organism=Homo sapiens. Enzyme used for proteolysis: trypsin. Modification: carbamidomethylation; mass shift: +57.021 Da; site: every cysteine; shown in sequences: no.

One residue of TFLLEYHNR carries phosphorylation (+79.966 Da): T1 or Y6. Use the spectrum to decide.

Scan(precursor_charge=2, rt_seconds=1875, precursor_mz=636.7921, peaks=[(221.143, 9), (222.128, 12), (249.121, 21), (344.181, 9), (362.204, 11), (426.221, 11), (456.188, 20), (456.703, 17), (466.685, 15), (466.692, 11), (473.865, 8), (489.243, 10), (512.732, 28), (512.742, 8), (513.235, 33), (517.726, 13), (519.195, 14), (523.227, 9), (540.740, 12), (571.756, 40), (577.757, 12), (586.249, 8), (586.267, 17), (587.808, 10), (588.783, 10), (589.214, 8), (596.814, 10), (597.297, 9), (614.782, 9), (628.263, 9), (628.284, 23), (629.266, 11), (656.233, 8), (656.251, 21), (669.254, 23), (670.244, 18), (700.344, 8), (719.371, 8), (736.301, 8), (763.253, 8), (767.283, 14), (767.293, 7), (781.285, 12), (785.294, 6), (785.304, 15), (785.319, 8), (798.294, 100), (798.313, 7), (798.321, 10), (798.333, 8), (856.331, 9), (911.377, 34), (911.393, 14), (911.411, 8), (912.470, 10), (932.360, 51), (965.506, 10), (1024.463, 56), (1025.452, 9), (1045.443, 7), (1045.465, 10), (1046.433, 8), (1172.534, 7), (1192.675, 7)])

Placement on Y6 fits y5 at 798.294, y6 at 911.377 and y7 at 1024.463; placement on T1 does not. So it is Y6: TFLLEY(ph)HNR.

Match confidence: 99%
Peak identities:
249.121  b2
362.204  b3
426.221  y3
456.188  y6++
512.732  y7++
513.235  y7++ M+1
540.740  b8-H2O++
577.757  y8-NH3++
586.267  y8++
587.808  precursor-H3PO4++
628.284  precursor-NH3++
669.254  y4
798.294  y5
911.377  y6
1024.463  y7